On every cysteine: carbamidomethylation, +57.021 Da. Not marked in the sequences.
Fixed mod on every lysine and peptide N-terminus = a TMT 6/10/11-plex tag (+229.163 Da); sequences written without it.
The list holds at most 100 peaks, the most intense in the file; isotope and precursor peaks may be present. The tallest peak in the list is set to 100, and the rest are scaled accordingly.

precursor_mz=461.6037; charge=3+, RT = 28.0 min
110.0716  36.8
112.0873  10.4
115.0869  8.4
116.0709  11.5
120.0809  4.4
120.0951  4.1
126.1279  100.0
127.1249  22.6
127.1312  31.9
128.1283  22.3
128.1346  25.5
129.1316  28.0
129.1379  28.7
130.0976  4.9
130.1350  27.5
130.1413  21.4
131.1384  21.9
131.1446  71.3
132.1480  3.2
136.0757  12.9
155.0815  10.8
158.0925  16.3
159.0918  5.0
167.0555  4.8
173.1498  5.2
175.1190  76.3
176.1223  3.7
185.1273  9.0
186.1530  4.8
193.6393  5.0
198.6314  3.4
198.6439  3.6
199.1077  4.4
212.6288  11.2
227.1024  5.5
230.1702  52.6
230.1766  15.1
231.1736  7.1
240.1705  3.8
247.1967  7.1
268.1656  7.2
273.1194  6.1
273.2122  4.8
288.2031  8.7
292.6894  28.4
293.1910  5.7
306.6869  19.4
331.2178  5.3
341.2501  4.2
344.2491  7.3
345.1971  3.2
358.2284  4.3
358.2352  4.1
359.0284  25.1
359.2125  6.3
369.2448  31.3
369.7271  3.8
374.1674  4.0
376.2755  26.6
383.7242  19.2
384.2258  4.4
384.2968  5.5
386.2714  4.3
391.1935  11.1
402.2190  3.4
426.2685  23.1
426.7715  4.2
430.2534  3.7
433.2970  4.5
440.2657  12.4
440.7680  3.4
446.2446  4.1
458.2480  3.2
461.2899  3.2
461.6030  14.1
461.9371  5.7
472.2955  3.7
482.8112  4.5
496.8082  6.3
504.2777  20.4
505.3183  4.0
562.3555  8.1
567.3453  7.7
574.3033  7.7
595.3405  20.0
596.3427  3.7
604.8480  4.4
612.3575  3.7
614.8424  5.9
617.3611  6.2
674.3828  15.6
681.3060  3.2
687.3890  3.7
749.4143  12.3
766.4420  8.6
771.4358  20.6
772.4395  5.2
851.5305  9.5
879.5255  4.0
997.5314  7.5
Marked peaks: 175.1190 is y1, 391.1935 is y3, 504.2777 is y4, 617.3611 is y5, 674.3828 is y6, 771.4358 is y7, 997.5314 is y9, 386.2714 is b1, 193.6393 is b1^2+, 306.6869 is b3^2+, 766.4420 is b5, 383.7242 is b5^2+, 879.5255 is b6, 440.2657 is b6^2+, 496.8082 is b7^2+, 604.8480 is b9^2+, 158.0925 is y1-NH3, 273.1194 is y2-NH3, 374.1674 is y3-NH3, 595.3405 is b3-NH3, 749.4143 is b5-NH3, 851.5305 is a6, 461.6030 is prec^3+, 268.1656 is int(PGI), 112.0873 is imm R-NH3, 230.1702 is tag ion, 126.1279 is tag reporter, 127.1249 is tag reporter, 127.1312 is tag reporter, 128.1283 is tag reporter, 128.1346 is tag reporter, 129.1316 is tag reporter, 129.1379 is tag reporter, 130.1350 is tag reporter, 130.1413 is tag reporter, 131.1384 is tag reporter, 131.1446 is tag reporter, 132.1480 is tag reporter iso1, 176.1223 is y1 iso1, 231.1736 is tag ion iso1, 384.2258 is b5^2+ iso1, 440.7680 is b6^2+ iso1, 461.9371 is prec^3+ iso1, 596.3427 is b3-NH3 iso1, 772.4395 is y7 iso1
Suggested sequence: RPEPGILTDR
Est. probability: 0.99
Close rivals: -
Mods: only the fixed ones | Molecular formula: C57[13C]4H104N17[15N]O18 | Calculated mass: 1381.7881 Da | Mass error: +0.9 ppm | Intensity explained: 65% | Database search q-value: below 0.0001 | Protein: Lysosomal membrane ascorbate-dependent ferrireductase CYB561A3 (CYB561A3, Q8NBI2) | Position in protein: 225-234 | Species: Homo sapiens | Measured neutral mass: 1381.789 Da

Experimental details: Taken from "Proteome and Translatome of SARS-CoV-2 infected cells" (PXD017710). The sample was obtained from Homo sapiens. Experimental condition: run type: fraction series; material: cells; fraction: 3. The proteins had been digested by trypsin. Note that the data were acquired on Q Exactive HF with HCD fragmentation.